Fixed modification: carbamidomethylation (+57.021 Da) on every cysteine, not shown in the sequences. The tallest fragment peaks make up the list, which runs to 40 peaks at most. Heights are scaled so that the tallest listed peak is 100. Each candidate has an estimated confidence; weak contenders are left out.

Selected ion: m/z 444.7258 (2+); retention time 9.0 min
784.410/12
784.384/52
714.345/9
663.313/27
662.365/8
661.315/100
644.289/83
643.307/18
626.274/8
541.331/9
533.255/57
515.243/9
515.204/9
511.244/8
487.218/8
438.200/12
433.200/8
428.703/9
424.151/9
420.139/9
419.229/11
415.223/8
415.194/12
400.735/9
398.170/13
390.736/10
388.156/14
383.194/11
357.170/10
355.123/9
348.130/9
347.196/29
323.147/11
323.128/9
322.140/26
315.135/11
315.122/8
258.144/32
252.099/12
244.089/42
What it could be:
1. NLQDAAEK	90%
Formula: C36H61N11O15
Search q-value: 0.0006
From protein: Oxidoreductase, FAD-binding (BruAb1_0429, Q57EV9)
Position in protein: 119-126
Organism: Brucella abortus
Order not fixed by the main ion series: N1-L2, D4-A5, A6-K8
Identified fragments: 258.14 is y2-H2O | 347.20 is y3 | 515.24 is y5-H2O | 533.26 is y5 | 643.31 is y6-H2O | 644.29 is y6-NH3 | 661.32 is y6

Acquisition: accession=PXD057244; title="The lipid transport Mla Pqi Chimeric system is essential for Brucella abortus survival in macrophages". The sample was taken from Brucella abortus. Experimental condition: material: cell lysate; extract: Strep-tag affinity pull-down of MpcA (MagStrep XT beads). The protease here was trypsin. Analysis was carried out on timsTOF Pro.